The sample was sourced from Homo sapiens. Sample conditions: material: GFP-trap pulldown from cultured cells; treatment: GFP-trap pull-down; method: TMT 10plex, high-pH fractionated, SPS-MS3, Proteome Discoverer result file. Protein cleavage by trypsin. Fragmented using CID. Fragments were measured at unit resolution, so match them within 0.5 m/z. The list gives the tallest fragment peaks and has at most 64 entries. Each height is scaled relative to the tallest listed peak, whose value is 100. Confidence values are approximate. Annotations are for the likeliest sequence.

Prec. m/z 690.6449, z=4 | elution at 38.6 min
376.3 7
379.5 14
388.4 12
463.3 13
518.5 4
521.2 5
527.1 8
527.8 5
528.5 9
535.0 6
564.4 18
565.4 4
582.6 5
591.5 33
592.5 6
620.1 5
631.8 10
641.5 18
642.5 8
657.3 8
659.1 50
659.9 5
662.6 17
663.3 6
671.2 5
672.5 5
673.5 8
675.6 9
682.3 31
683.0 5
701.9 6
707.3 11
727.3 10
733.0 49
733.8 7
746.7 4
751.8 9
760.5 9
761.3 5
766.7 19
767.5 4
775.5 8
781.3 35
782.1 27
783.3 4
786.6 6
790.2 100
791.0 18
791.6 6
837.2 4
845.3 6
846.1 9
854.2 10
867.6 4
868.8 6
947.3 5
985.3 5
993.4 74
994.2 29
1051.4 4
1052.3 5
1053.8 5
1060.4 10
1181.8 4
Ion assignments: 376.3 = y1 +K[+229.1629], 463.3 = y2 +S, 564.4 = y3 +T, 775.5 = y5 +PN, 388.4 = y5++, 790.2 = y12++, 854.2 = y13++ +Q, 947.3 = y15++ +SV, 1060.4 = y17++ +PE, 707.3 = y17+++, 641.5 = b4, 867.6 = b6 +PE, 1053.8 = b8 +SV, 1181.8 = b9 +Q, 591.5 = b9++, 786.6 = b12++ +PHR, 993.4 = b16++, 662.6 = b16+++, 733.0 = b18+++ +PN, 766.7 = b19+++ +T, 565.4 = y3 isotope, 642.5 = b4 isotope
Best match: LGIK[+229.1629]PESVQPHRPTTNPNTSK[+229.1629] (almost certain, 99%)
Modified residues: a TMT 6/10/11-plex tag on K4 and a TMT 6/10/11-plex tag on K21
Elemental formula: C115[13C]8H205N33[15N]2O36
Mass error: +0.3 ppm
Explained intensity: 51%
Bonds covered: 9 of 20
Protein: Cysteine and glycine-rich protein 2 (CSRP2, Q16527)
Organism: Homo sapiens
Measured neutral mass: 2758.550 Da
Residues whose order the peaks leave open: L1-K4, P5-E6, S7-V8, P10-R12, P13-N16, P17-N18